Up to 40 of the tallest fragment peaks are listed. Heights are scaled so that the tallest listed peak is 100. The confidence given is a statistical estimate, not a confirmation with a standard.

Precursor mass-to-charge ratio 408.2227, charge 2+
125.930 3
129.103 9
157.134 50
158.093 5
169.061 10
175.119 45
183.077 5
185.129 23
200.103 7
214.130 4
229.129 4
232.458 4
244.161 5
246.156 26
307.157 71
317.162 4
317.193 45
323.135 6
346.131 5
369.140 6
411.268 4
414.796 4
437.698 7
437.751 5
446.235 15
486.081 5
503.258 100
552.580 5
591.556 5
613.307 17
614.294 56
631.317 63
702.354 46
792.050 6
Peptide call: LAQGEAAR, probability 0.99
Formula: C33H58N12O12
Calculated monoisotopic mass: 814.4297 Da
Error: +1.4 ppm
Explained intensity: 85%
Bonds covered: 7 of 7
Protein: Protein artemis (DCLRE1C, Q96SD1)
Residues: 139-146
Taxon: Homo sapiens
Precursor neutral mass: 814.431 Da
Explained peaks: 175.12: y1 | 246.16: y2 | 317.19: y3 | 446.24: y4 | 503.26: y5 | 631.32: y6 | 702.35: y7 | 185.13: b2 | 158.09: y1-NH3 | 229.13: y2-NH3 | 613.31: y6-H2O | 614.29: y6-NH3 | 307.16: y6-H2O++ | 157.13: a2 | 200.10: AQ internal

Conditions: Sample from Homo sapiens. Proteolytic enzyme: trypsin. The peptide ions were fragmented by HCD.